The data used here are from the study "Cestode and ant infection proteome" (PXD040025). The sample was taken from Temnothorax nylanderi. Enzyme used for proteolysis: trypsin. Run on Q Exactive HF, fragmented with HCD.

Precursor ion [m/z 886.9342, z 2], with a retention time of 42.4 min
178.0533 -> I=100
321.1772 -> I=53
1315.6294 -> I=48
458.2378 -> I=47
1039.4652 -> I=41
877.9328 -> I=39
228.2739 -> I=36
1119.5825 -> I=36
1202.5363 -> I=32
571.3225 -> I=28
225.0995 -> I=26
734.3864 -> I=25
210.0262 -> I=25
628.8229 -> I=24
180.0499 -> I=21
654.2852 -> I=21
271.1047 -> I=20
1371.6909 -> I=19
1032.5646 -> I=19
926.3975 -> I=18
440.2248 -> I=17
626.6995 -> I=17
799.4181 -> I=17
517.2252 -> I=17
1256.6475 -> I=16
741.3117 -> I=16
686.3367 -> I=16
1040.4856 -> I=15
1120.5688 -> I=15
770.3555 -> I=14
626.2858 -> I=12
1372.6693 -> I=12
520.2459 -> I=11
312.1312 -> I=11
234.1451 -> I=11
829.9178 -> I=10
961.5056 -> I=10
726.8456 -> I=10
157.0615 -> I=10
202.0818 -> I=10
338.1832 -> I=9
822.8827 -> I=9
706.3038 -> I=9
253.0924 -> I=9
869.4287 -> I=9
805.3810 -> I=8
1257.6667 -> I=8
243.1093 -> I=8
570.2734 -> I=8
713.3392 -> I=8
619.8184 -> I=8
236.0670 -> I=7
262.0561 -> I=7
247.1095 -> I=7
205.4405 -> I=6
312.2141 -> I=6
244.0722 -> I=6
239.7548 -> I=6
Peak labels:
- y2, 234.1451
- y3, 321.1772
- y4, 458.2378
- y5, 571.3225
- y6, 734.3864
- y8, 961.5056
- y9, 1032.5646
- y10, 1119.5825
- y11, 1256.6475
- y11++, 628.8229
- y12, 1371.6909
- y12++, 686.3367
- y15++, 829.9178
- b2, 202.0818
- b5, 517.2252
- b6, 654.2852
- b7, 741.3117
- b9, 926.3975
- b10, 1039.4652
- b10++, 520.2459
- b11, 1202.5363
- b12, 1315.6294
- b13++, 726.8456
- b14++, 770.3555
- y4-H2O, 440.2248
- y11-H2O++, 619.8184
- b3-H2O, 271.1047
- b15-NH3++, 805.3810
- a6, 626.2858
- prec-H2O++, 877.9328
- int. HS, 225.0995
- int. DH, 253.0924
- int. HSS, 312.1312
- int. LHS, 338.1832
Top candidate: (cam)-GSSLDHSANLYLHSSK - fairly confident
Chemical formula: C75H117N23O27 | Theoretical neutral mass: 1771.8489 Da | Explained intensity: 66% | Backbone bonds with an ion: 13 of 15 | Precursor neutral mass: 1771.854 Da